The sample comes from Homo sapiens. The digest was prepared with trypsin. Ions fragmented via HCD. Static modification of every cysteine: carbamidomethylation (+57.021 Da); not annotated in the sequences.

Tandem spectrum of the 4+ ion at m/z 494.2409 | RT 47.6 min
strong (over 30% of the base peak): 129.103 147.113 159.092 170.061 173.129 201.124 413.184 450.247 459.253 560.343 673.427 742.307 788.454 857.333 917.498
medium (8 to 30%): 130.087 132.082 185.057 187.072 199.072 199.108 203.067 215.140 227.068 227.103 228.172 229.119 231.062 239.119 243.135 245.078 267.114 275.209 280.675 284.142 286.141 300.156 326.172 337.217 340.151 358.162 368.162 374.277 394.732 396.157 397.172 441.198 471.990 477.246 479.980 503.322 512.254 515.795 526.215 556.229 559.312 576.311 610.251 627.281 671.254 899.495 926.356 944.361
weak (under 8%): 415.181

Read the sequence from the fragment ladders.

At charge 4+, a precursor m/z of 494.2409 gives a neutral mass of 1972.934 Da.

Starting from water plus a proton (19.018), the y series reads from the C-terminus:
y1 147.113: +128.095 = K
y2 275.209: +128.096 = K
y3 374.277: +99.068 = V
y4 503.322: +129.045 = E
y5 560.343: +57.021 = G
y6 673.427: +113.084 = L/I
y7 788.454: +115.027 = D
y8 917.498: +129.044 = E
Step from the last y ion to MH+: 1056.44 = residues not identified by this step

b series, read from the N-terminus, starting from a proton (1.007):
b2 284.142: +283.135 = perhaps P + W (order unknown)
b3 413.184: +129.042 = E
b4 512.254: +99.070 = V
b5 627.281: +115.027 = D
b6 742.307: +115.026 = D
b7 857.333: +115.026 = D
b8 944.361: +87.028 = S

b 944.361 plus y 917.498 differs from the neutral mass plus two protons by 113.09 = L/I

That gives <gap 283.135>EVDDDSLEDLGEVKK; these steps do not settle the rest. Read L as L or I.

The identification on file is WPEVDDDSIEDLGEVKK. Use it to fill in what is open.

WP weighs 283.132, for the gap of 283.135.
Total: 1972.927 Da calculated, 1972.934 Da from the precursor.

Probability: 0.95
Ion assignments:
147.113: y1 +K
275.209: y2 +K
374.277: y3 +V
503.322: y4 +E
560.343: y5 +G
280.675: y5++
673.427: y6 +L
337.217: y6++
788.454: y7 +D
394.732: y7++
917.498: y8 +E
459.253: y8++
515.795: y9++ +I
559.312: y10++ +S
284.142: b2 +WP
413.184: b3 +E
512.254: b4 +V
627.281: b5 +D
742.307: b6 +D
857.333: b7 +D
944.361: b8 +S
129.103: y1-H2O
130.087: y1-NH3
899.495: y8-H2O
450.247: y8-H2O++
926.356: b8-H2O
173.129: internal-SI-CO
185.057: internal-DS-H2O
187.072: internal-GE
199.108: internal-PE-CO
201.124: internal-SI
203.067: internal-DS
215.140: internal-IE-CO
227.068: internal-ED-H2O
227.103: internal-PE
228.172: internal-VK
229.119: internal-EV
231.062: internal-DD
243.135: internal-IE
245.078: internal-ED
286.141: internal-DLG
300.156: internal-LGE
326.172: internal-PEV
340.151: internal-IED-H2O
358.162: internal-IED
415.181: internal-EDLG
441.198: internal-PEVD
556.229: internal-PEVDD
671.254: internal-PEVDDD
159.092: imm. W